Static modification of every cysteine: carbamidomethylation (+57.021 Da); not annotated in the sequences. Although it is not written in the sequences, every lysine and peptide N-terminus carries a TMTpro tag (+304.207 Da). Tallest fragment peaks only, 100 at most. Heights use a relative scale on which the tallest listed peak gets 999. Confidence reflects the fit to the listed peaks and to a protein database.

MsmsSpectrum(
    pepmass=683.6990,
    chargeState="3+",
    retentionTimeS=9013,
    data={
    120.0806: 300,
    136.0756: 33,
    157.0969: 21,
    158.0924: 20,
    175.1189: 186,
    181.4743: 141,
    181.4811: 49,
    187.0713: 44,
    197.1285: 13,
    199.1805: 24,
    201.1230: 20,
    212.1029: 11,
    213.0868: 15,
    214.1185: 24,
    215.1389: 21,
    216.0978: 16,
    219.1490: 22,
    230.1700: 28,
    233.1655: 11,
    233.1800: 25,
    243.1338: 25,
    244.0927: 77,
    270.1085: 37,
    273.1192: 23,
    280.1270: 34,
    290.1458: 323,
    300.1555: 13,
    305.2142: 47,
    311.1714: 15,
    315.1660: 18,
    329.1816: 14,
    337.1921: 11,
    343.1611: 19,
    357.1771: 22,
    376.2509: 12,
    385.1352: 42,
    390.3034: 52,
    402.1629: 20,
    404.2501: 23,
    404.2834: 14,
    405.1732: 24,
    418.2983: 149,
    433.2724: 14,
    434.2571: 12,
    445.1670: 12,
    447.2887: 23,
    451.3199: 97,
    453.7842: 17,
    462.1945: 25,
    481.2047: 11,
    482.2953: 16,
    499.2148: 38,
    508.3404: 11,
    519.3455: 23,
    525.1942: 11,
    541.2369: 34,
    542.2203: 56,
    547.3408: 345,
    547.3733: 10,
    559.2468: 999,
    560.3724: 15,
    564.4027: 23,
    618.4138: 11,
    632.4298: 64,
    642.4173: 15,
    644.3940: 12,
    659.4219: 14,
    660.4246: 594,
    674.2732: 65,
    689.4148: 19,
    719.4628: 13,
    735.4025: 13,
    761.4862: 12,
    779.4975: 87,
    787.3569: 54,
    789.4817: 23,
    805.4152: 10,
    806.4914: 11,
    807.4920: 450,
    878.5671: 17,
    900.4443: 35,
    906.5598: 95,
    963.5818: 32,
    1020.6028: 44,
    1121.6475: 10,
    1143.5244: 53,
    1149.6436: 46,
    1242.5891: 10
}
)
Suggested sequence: IELFVGGELIDPGDDR
P(correct): 0.99
PTMs: only the fixed ones
Formula: C85[13C]7H146N20[15N]2O30
Precursor error: +0.0 ppm
Bond coverage: 15 of 15
Residues the ladder does not order: none
Identified fragments: y1 175.1189, y2 290.1458, y3 405.1732, y4 462.1945, y5 559.2468, y5^2 280.1270, y6 674.2732, y7 787.3569, y8 900.4443, y11 1143.5244, y12 1242.5891, b1 418.2983, b2 547.3408, b3 660.4246, b4 807.4920, b5 906.5598, b6 963.5818, b7 1020.6028, b8 1149.6436, y1-17 158.0924, y2-17 273.1192, y4-17 445.1670, y5-18 541.2369, y5-17 542.2203, b3-18 642.4173, b4-18 789.4817, a1 390.3034, a2 519.3455, a3 632.4298, a4 779.4975, a5 878.5671, a8 1121.6475, int(VG) 157.0969, int(GE) 187.0713, int(DP) 213.0868, int(VGG) 214.1185, int(EL-28) 215.1389, int(EL) 243.1338, int(GGE) 244.0927, int(DPG) 270.1085, int(GEL) 300.1555, int(VGGE) 343.1611, int(GGEL) 357.1771, int(DPGD) 385.1352, immonium F 120.0806, intact tag 305.2142

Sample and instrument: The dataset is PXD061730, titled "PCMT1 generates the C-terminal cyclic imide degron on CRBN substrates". Organisms in this study: Homo sapiens and Mus musculus. The digest was prepared with trypsin. MS instrument: Orbitrap Eclipse | fragmentation: HCD.